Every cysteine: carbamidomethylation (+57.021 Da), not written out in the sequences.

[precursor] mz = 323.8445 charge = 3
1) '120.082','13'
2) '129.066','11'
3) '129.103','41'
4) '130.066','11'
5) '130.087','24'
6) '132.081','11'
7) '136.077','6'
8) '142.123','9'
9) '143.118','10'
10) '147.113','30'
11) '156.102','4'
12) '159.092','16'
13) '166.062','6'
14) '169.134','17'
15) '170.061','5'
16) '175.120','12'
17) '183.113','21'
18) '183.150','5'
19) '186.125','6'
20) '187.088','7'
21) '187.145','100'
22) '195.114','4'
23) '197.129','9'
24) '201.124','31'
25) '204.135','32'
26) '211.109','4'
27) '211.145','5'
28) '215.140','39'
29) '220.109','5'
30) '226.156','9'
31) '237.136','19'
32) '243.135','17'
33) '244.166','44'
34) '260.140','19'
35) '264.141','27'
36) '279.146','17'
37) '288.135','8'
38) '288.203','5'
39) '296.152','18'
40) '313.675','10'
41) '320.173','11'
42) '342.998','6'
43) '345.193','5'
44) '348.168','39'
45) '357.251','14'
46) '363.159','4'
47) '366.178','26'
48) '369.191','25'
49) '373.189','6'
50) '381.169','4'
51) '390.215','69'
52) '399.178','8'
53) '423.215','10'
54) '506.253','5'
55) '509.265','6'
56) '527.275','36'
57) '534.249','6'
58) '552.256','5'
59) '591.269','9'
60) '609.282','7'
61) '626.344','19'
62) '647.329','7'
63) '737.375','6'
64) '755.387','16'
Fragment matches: 129.10: y1-H2O; 130.09: y1-NH3; 147.11: y1; 159.09: immonium W; 186.13: y2-H2O; 187.15: a2; 197.13: b2-H2O; 204.14: y2; 215.14: b2; 237.14: int. VH; 243.14: int. LE; 264.14: y4^2; 313.68: y5^2; 348.17: int. EVH-H2O; 366.18: int. EVH; 369.19: y6-H2O^2; 373.19: y3-NH3; 381.17: int. HWG; 390.22: y3; 423.22: int. VHW; 509.27: y4-H2O; 527.28: y4; 552.26: int. EVHW; 626.34: y5; 737.38: y6-H2O; 755.39: y6
ID: TLEVHWGK
Certainty: 0.99
Formula: C45H68N12O12
Monoisotopic mass: 968.5080 Da
Precursor error: +3.8 ppm
Intensity explained: 61%
Backbone bonds with an ion: 6 of 7
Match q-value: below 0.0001
Precursor neutral mass: 968.512 Da
Residues whose order the peaks leave open: T1-L2

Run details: Sample from Arabidopsis thaliana. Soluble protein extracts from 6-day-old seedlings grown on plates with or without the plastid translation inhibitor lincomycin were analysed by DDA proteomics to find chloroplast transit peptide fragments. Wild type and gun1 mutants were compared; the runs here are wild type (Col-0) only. Sample conditions: strain: Col-0; genotype: wild type; material: seedlings (cotyledons); treatment: none (no lincomycin); time: 6 days after sowing; extract: soluble protein fraction. Protein digestion was performed with trypsin. The experiment used Q Exactive as its mass spectrometer.